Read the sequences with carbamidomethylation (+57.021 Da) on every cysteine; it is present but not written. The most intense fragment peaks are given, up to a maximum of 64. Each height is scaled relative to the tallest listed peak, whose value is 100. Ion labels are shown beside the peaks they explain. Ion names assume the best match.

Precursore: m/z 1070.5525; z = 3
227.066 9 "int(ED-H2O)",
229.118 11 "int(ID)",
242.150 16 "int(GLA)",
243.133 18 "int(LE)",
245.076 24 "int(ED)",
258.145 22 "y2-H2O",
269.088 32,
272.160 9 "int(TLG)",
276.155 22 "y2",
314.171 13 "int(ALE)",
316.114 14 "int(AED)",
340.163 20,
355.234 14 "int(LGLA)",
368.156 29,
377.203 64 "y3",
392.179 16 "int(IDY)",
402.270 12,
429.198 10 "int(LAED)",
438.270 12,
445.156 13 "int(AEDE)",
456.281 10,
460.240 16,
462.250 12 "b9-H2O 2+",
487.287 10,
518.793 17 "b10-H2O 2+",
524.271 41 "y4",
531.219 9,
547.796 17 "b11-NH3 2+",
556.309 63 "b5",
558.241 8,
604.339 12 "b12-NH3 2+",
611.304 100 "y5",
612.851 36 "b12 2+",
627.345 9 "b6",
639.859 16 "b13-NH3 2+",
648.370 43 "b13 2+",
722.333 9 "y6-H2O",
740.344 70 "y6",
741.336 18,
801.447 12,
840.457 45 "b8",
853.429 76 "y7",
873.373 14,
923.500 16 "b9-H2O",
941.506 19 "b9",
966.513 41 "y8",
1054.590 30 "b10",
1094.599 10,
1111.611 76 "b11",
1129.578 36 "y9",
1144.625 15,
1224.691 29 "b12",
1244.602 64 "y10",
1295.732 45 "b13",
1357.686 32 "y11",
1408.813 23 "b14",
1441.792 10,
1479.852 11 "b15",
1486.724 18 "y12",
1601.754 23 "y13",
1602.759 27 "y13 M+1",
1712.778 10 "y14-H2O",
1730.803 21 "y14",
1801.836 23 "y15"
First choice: KALENANVTLGLALAEDEIDYLLESFTEK
Confidence: very high
Not ruled out: none
Modified residues: none | Chemical formula: C143H229N33O50 | Theoretical neutral mass: 3208.6391 Da | Taxon: Aliivibrio salmonicida | Precursor neutral mass: 3208.636 Da | Order taken from the database: K1-N5, N7-V8, E28-K29

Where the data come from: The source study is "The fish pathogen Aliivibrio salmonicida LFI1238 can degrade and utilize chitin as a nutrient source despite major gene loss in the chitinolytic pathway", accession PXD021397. Source organism: Aliivibrio salmonicida LFI1238. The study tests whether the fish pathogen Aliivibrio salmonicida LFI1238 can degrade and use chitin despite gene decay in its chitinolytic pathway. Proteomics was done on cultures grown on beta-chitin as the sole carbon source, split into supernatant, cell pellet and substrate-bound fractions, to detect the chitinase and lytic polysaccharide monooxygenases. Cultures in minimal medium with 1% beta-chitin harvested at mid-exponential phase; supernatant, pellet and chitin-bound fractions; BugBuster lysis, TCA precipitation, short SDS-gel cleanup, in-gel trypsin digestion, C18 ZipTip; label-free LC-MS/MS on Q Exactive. The sample: strain: LFI1238; medium: minimal medium with 1% beta-chitin as sole carbon source; time: mid-exponential phase. The sample was digested using trypsin. Instrument: Q Exactive, HCD.